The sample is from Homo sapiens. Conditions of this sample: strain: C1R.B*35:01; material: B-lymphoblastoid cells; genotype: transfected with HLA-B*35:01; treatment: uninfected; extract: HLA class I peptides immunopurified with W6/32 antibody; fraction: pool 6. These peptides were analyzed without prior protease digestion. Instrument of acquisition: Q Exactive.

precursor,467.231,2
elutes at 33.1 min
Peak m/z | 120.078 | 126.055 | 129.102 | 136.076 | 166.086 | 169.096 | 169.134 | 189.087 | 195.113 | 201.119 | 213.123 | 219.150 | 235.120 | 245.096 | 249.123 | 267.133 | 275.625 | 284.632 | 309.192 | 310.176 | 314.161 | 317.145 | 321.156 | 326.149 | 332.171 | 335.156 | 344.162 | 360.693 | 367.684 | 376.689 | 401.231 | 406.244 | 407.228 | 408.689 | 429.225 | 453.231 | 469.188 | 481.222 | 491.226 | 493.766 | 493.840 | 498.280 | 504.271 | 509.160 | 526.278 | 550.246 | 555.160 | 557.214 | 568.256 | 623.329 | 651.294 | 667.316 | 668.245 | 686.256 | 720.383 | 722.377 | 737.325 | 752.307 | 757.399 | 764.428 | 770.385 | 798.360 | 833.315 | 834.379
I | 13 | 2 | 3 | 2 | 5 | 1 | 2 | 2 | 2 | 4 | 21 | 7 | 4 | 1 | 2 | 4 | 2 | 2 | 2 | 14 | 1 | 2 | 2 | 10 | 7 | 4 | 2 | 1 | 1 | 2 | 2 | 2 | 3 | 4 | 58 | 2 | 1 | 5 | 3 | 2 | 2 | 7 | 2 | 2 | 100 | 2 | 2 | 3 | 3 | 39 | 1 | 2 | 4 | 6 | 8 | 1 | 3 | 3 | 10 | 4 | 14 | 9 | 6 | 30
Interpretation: VPM[Oxidation]VHSTF, secure
Elemental formula: C42H64N10O12S; Explained intensity: 19%; Measured neutral mass: 932.447 Da; Order not shown by the fragments: H5-S6
Matched peaks: 120.078 is imm(F) | 166.086 is y1 | 169.134 is a2 | 249.123 is y2-18 | 267.133 is y2 | 326.149 is b3-18 | 344.162 is b3 | 408.689 is y7-18^2 | 491.226 is y4 | 667.316 is b6 | 737.325 is y6 | 770.385 is y7-64 | 834.379 is y7